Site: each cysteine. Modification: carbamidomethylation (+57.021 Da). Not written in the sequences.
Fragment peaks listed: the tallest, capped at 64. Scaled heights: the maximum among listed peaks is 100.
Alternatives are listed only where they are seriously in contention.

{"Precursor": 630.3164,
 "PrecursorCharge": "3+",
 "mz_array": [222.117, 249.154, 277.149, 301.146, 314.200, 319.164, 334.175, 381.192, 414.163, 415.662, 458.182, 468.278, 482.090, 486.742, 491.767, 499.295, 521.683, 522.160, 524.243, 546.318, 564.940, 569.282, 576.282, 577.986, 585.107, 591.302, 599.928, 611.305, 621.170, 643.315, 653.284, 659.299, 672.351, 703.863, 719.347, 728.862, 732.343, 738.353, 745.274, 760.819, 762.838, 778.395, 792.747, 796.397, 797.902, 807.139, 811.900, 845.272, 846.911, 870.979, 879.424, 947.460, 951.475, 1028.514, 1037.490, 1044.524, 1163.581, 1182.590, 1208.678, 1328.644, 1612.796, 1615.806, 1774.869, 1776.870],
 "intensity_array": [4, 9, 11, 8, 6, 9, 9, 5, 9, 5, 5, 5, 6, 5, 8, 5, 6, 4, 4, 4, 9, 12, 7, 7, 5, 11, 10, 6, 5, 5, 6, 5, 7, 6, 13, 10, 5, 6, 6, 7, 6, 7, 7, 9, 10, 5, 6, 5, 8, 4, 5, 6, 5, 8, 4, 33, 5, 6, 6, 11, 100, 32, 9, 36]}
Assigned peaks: 319.164 y3 +N[+0.9840]GK, 719.347 y7, 947.460 y9 +EV, 1044.524 y10 +P, 591.302 y11^2+ +H, 1328.644 y12 +F, 728.862 y13^2+ +Q, 778.395 y14^2+ +V, 1612.796 y15 +G, 334.175 b3 +LYG, 1163.581 y11-18, 797.902 y15-18^2+, 879.424 y16-18^2+
Proposed sequence: LYGVQFHPEVGLTEN[+0.9840]GK
Confidence: fairly confident, 95%
Error: -4.9 ppm
Bonds covered: 9 of 16
Protein match: GMP synthase [glutamine-hydrolyzing] (Gmps, Q3THK7)
Location: 184-200
Neutral mass: 1887.927 Da
Order not fixed by the main ion series: L1-Y2, E9-V10, G11-E14, N15-K17

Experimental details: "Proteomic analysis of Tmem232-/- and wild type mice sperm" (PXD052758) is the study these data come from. Sample organism: Mus musculus. Sample conditions: material: sperm from caudal epididymis; time: 8 weeks old; multiplexed genotypes: Tmem232 knockout and wild type. The sample was digested using trypsin. The mass spectrometer used for acquisition was timsTOF Pro. These are deconvoluted peaks, so an ion of higher charge, the precursor included, can appear at its 1+ m/z.